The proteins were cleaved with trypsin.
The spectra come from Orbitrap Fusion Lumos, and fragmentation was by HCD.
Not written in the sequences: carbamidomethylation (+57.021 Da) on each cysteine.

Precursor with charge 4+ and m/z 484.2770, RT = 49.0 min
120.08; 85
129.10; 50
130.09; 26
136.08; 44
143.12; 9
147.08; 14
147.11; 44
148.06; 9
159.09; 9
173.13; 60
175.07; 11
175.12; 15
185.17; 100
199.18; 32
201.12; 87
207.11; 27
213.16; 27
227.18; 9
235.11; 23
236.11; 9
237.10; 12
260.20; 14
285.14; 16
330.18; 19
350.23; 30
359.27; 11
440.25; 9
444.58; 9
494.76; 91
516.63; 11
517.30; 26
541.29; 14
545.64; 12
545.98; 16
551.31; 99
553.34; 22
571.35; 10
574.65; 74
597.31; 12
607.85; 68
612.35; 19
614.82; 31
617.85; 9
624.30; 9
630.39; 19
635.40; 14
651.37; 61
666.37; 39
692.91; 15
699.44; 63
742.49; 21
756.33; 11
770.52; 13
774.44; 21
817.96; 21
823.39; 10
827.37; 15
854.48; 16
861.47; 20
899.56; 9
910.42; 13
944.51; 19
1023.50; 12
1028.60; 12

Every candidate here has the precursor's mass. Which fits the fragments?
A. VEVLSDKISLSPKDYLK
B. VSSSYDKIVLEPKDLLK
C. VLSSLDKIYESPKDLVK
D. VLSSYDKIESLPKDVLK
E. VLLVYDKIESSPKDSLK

Option D: VLSSYDKIESLPKDVLK. Matches (b and y ions) = 4 for A, 3 for B, 12 for C, 18 for D and 7 for E.

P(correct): 0.99
Labelled peaks:
147.11 → y1
260.20 → y2
359.27 → y3
699.44 → y6
350.23 → y6^2
899.56 → y8
1028.60 → y9
571.35 → y10^2
635.40 → y11^2
692.91 → y12^2
774.44 → y13^2
516.63 → y13^3
817.96 → y14^2
545.64 → y14^3
861.47 → y15^2
574.65 → y15^3
612.35 → y16^3
213.16 → b2
129.10 → y1-H2O
130.09 → y1-NH3
185.17 → a2
440.25 → internal PKDV
553.34 → internal PKDVL
136.08 → imm. Y
545.98 → y14^3 M+1